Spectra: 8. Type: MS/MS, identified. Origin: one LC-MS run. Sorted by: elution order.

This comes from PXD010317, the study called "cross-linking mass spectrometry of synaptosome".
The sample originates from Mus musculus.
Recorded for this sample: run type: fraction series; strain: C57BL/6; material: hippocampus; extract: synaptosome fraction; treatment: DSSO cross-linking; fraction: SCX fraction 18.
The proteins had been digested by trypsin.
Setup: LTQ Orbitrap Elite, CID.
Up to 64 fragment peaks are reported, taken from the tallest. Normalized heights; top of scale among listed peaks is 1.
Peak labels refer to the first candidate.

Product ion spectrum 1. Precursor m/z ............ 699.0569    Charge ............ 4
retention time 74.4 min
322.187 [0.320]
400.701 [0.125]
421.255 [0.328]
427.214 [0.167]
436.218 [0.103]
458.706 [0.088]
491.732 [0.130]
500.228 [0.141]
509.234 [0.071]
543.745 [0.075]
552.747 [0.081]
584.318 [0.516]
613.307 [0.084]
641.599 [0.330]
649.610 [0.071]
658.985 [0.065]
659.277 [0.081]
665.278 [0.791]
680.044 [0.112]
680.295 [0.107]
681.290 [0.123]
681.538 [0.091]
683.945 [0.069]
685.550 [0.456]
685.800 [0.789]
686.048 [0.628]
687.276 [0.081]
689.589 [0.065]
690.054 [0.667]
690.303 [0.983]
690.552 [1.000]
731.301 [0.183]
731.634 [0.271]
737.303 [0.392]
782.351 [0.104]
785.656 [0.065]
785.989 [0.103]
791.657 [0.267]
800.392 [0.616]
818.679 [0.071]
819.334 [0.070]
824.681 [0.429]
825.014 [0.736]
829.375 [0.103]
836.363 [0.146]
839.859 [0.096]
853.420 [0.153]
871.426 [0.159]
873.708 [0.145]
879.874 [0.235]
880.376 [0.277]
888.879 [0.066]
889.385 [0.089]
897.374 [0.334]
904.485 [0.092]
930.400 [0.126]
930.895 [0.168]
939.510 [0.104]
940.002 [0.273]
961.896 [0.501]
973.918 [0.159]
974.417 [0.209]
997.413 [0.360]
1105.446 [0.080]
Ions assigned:
- 322.19: y2+
- 421.26: y3+
- 584.32: y4+
- 800.39: y6+
- 400.70: y6++
- 871.43: y7+
- 436.22: y7++
- 680.30: y11++
- 888.88: y15++
- 613.31: b6+
- 829.38: b8+
- 458.71: b9++
- 509.23: b10++
- 552.75: b11++
- 782.35: b15++
- 839.86: b16++
- 897.37: b17++
- 961.90: b18++
- 641.60: b18+++
- 997.41: b19++
- 665.28: b19+++
- 1105.45: b21++
- 737.30: b21+++
- 791.66: b22+++
- 824.68: b23+++
- 873.71: b24+++
- 853.42: y7-H2O+
- 427.21: y7-H2O++
- 491.73: y8-H2O++
- 836.36: y14-H2O++
- 879.87: y15-H2O++
- 880.38: y15-NH3++
- 930.40: y16-H2O++
- 930.90: y16-NH3++
- 973.92: y17-H2O++
- 500.23: b10-H2O++
- 543.75: b11-H2O++
- 825.01: b23+++ 13C
- 889.39: y15++ 13C
- 974.42: y17-H2O++ 13C
Rank 1: RSPQGSSESTSSDKEDDEATDYVFR (secure, 99%)
Calculated monoisotopic mass: 2792.2009 Da
Error: -0.9 ppm

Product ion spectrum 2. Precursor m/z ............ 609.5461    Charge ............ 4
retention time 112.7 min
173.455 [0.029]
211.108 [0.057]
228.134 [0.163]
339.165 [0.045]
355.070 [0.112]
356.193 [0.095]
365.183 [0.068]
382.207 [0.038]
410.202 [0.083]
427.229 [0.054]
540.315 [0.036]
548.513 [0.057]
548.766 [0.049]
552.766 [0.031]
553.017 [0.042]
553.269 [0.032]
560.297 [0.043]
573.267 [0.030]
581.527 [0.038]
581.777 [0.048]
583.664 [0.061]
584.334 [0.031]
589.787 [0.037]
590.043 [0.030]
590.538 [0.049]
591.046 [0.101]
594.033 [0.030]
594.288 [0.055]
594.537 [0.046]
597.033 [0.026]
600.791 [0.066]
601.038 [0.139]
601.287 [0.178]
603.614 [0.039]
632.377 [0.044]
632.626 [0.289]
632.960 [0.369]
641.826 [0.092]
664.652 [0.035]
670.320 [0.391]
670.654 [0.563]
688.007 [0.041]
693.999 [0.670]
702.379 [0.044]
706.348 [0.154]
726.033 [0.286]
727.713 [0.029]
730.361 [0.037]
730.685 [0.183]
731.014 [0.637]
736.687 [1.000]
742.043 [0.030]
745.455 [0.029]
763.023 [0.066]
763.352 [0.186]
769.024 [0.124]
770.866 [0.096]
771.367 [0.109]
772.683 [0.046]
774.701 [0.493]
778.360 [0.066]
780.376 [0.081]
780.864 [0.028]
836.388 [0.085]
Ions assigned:
- 632.38: y5+
- 745.46: y6+
- 560.30: y9++
- 641.83: y10++
- 706.35: y11++
- 770.87: y12++
- 836.39: y13++
- 603.61: y14+++
- 632.63: y15+++
- 670.32: y16+++
- 694.00: y17+++
- 736.69: y18+++
- 552.77: y18++++
- 774.70: y19+++
- 228.13: b2+
- 356.19: b3+
- 427.23: b4+
- 540.32: b5+
- 211.11: b2-NH3+
- 339.17: b3-NH3+
- 410.20: b4-NH3+
- 553.02: y18++++ 13C
- 553.27: y18++++ 13C2
- 632.96: y15+++ 13C
- 670.65: y16+++ 13C
- 771.37: y12++ 13C
Rank 1: LNQALSHMEEYNEMLETVRK (secure, 99%)
Calculated monoisotopic mass: 2434.1621 Da
Error: -2.8 ppm

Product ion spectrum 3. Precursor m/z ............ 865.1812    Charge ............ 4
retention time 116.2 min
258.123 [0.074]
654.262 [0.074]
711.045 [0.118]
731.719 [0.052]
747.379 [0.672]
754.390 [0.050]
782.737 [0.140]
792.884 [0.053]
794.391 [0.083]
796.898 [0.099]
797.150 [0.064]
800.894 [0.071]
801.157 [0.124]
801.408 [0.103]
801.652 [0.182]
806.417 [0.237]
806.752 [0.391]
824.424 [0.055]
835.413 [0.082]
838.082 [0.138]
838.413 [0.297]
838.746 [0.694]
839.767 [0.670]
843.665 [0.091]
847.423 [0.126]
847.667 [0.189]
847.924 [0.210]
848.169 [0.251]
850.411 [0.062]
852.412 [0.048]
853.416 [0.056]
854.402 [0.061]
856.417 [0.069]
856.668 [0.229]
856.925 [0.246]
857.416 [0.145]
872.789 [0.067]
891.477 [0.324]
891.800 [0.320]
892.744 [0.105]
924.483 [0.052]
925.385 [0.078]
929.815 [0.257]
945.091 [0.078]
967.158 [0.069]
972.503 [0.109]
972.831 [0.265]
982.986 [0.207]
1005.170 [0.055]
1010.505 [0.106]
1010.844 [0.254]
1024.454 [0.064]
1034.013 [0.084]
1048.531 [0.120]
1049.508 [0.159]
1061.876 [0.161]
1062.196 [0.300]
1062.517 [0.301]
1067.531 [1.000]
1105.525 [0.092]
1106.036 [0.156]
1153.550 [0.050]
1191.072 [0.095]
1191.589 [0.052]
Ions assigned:
- 747.38: y13++
- 711.05: y19+++
- 782.74: y21+++
- 806.42: y22+++
- 891.48: y25+++
- 929.82: y26+++
- 972.50: y27+++
- 1010.51: y28+++
- 1048.53: y29+++
- 1067.53: y30+++
- 847.42: y31++++
- 258.12: b2+
- 982.99: b19++
- 1191.59: y11-NH3+
- 654.26: b6-NH3+
- 925.39: b9-NH3+
- 1024.45: b10-NH3+
- 806.75: y22+++ 13C
- 847.67: y31++++ 13C
- 847.92: y31++++ 13C2
- 848.17: y31++++ 13C3
- 972.83: y27+++ 13C
- 1010.84: y28+++ 13C
Rank 1: AWGNNQDGVVASQPARVVDEREQMAISGGFIR (probable, 90%)
Calculated monoisotopic mass: 3456.6957 Da
Error: +0.0 ppm

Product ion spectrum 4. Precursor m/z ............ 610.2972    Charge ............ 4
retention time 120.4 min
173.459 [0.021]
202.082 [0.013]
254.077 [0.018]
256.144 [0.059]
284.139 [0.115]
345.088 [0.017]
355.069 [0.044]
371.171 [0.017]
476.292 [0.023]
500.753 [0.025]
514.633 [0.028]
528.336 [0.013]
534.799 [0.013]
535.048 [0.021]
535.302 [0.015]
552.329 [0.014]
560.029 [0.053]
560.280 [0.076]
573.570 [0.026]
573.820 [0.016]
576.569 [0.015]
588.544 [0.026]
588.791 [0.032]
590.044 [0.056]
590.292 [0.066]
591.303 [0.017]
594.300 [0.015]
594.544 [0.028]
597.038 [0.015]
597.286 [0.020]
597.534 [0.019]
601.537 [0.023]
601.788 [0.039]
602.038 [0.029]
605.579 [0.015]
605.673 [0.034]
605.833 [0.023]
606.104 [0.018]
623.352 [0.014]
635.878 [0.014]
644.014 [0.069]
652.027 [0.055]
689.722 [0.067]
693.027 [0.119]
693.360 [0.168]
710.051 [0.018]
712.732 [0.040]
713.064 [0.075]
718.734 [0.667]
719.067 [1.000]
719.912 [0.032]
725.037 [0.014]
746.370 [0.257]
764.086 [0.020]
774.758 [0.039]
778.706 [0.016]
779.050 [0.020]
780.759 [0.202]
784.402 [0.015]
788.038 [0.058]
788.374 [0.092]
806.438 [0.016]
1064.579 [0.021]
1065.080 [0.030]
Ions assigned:
- 528.34: y9++
- 635.88: y11++
- 476.29: y12+++
- 514.63: y13+++
- 552.33: y14+++
- 605.67: y15+++
- 644.01: y16+++
- 693.03: y17+++
- 746.37: y18+++
- 560.03: y18++++
- 588.54: y19++++
- 202.08: b2+
- 345.09: b3-NH3+
- 594.30: p-CH4SO++++
- 560.28: y18++++ 13C
- 588.79: y19++++ 13C
- 693.36: y17+++ 13C
Rank 1: SNC(cam)M(ox)DC(cam)LDRTNVIQSLLARR (probable, 90%)
Calculated monoisotopic mass: 2437.1624 Da
Error: -1.1 ppm

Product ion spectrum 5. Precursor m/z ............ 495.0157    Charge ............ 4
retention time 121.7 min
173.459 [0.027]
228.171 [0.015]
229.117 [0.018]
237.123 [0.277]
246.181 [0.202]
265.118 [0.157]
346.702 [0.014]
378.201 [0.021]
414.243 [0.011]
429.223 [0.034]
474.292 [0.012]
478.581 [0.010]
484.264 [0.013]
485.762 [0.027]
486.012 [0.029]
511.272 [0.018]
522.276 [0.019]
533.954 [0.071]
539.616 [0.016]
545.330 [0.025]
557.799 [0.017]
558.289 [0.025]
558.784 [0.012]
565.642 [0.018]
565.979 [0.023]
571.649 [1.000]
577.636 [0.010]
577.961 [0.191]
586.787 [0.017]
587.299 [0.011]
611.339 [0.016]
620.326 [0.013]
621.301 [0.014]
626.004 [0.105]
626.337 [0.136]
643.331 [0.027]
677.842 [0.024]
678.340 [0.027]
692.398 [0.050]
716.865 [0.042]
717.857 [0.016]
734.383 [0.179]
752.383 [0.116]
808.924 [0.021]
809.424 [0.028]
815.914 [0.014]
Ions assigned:
- 246.18: y2+
- 474.29: y4+
- 545.33: y5+
- 692.40: y6+
- 346.70: y6++
- 557.80: y10++
- 533.95: y14+++
- 571.65: y15+++
- 626.00: y16+++
- 265.12: b2+
- 378.20: b3+
- 586.79: b10++
- 643.33: b11++
- 429.22: b11+++
- 716.87: b12++
- 752.38: b13++
- 808.92: b14++
- 539.62: b14+++
- 577.96: b15+++
- 228.17: y2-H2O+
- 237.12: a2+
- 229.12: internal LD
- 626.34: y16+++ 13C
- 809.42: b14++ 13C
Rank 1: TYLLTRDDHGLFALDVK (secure, 99%)
Calculated monoisotopic mass: 1976.0367 Da
Error: -1.5 ppm

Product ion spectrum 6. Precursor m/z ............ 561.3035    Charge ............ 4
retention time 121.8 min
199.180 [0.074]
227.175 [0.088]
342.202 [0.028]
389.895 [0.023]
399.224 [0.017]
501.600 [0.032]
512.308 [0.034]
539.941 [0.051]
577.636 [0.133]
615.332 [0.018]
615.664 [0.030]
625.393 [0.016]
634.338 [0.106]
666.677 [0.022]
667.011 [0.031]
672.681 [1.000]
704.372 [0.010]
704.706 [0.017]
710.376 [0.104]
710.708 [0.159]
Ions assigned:
- 389.90: y10+++
- 501.60: y13+++
- 539.94: y14+++
- 577.64: y15+++
- 615.33: y16+++
- 634.34: y17+++
- 672.68: y18+++
- 710.38: y19+++
- 227.18: b2+
- 342.20: b3+
- 399.22: b4+
- 512.31: b5+
- 625.39: b6+
- 199.18: a2+
- 615.66: y16+++ 13C
- 710.71: y19+++ 13C
Rank 1: ILDGLLDGYDNRLRPGLGER (probable, 90%)
Calculated monoisotopic mass: 2241.1866 Da
Error: -0.8 ppm

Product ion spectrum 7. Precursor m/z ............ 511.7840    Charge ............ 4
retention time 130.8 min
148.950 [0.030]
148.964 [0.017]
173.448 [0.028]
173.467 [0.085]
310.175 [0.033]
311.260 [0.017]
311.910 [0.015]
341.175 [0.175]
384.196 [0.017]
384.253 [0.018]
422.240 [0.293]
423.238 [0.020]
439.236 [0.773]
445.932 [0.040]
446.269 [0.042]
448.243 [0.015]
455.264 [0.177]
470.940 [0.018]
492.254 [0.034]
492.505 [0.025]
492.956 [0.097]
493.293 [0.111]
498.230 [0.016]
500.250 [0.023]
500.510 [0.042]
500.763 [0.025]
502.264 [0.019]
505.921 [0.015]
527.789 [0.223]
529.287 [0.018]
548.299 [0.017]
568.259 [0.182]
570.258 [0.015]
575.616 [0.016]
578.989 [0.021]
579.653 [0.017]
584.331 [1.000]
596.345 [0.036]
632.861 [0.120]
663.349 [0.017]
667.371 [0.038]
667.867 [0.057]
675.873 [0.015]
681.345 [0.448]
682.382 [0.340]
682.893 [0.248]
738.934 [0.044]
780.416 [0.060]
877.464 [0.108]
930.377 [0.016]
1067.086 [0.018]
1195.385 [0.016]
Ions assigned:
- 310.18: y2+
- 568.26: y4+
- 681.35: y5+
- 341.18: y5++
- 780.42: y6+
- 877.46: y7+
- 439.24: y7++
- 527.79: b9++
- 584.33: b10++
- 632.86: b11++
- 422.24: b11+++
- 682.38: b12++
- 455.26: b12+++
- 738.93: b13++
- 492.96: b13+++
- 578.99: b15+++
- 493.29: b13+++ 13C
Rank 1: AKMDELRPLIPVLEEYK (probable, 90%)
Calculated monoisotopic mass: 2043.1074 Da
Error: -0.3 ppm

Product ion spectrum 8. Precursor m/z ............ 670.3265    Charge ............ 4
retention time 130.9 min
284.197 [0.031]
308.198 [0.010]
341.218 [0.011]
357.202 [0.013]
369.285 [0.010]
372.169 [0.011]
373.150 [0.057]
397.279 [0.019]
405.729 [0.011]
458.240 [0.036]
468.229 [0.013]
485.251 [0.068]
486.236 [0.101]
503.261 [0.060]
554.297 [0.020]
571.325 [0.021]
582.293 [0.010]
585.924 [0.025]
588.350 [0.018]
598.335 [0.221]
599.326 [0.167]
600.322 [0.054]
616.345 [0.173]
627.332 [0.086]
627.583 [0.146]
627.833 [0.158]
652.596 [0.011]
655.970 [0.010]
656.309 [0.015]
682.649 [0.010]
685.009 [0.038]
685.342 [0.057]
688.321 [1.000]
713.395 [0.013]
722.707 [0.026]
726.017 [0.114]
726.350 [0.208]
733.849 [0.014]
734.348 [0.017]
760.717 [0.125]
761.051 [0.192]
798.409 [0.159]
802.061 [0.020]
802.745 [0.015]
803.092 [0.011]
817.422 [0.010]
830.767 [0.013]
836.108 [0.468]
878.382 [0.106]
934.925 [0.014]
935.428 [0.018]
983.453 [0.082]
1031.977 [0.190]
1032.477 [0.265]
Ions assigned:
- 733.85: y11++
- 878.38: y13++
- 585.92: y13+++
- 934.93: y14++
- 983.45: y15++
- 655.97: y15+++
- 1031.98: y16++
- 688.32: y16+++
- 726.02: y17+++
- 503.26: b4+
- 616.35: b5+
- 713.40: b6+
- 372.17: b3-H2O+
- 373.15: b3-NH3+
- 485.25: b4-H2O+
- 486.24: b4-NH3+
- 598.34: b5-H2O+
- 588.35: a5+
- 308.20: internal IPP
- 341.22: internal NLI
- 468.23: internal PPIC(cam)
- 656.31: y15+++ 13C
- 726.35: y17+++ 13C
- 734.35: y11++ 13C
- 935.43: y14++ 13C
- 1032.48: y16++ 13C
Rank 1: QFNLIPPIC(cam)EQAEYHMFQREK (probable, 90%)
Calculated monoisotopic mass: 2677.2781 Da
Error: -0.5 ppm